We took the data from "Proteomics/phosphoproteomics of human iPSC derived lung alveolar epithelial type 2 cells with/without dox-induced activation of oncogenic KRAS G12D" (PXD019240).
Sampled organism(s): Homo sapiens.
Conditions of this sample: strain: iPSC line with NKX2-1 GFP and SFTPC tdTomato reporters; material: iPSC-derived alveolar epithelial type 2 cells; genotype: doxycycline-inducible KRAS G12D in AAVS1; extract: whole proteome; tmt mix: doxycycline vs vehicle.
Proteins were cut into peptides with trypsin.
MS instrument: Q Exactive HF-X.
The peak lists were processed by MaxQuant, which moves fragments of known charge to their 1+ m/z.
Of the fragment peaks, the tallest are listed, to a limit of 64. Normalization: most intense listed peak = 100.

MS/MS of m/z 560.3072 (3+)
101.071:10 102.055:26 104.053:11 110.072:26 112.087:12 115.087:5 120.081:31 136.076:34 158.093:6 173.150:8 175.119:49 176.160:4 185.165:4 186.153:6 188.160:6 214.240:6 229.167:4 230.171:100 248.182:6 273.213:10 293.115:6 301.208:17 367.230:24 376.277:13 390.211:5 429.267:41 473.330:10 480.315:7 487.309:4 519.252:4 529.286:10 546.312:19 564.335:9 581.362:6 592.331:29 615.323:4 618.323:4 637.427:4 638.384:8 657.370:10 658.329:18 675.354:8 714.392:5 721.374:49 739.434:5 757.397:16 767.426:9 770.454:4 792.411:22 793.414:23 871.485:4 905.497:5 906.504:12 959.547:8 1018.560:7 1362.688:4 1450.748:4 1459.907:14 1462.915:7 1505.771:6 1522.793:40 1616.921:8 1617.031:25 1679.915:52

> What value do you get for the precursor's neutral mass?
1677.900 Da, the result of (m/z minus 1.00728) times 3.

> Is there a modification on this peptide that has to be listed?
Yes, specifically a TMT 6/10/11-plex tag on the N-terminus.

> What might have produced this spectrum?
(+229.16)-AQYEALVETNRR (very strong, 99%)

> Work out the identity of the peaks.
230.171 = cleaved tag; 721.374 = b4; 175.119 = y1; 429.267 = b2; 136.076 = imm Y; 592.331 = b3; 102.055 = imm E; 792.411 = b5; 546.312 = y4; 658.329 = y5-NH3; 301.208 = b1; 757.397 = y6-NH3; 112.087 = imm R-NH3; 273.213 = a1; 101.071 = imm Q; 529.286 = y4-NH3; 564.335 = a3; 675.354 = y5; 158.093 = y1-NH3; 905.497 = b6

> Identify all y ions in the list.
y1, y4 and y5.

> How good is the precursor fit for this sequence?
The error is -0.2 ppm, given a calculated m/z of 560.3073.

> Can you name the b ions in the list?
b1, b2, b3, b4, b5 and b6.

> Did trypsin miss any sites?
1 (after R11).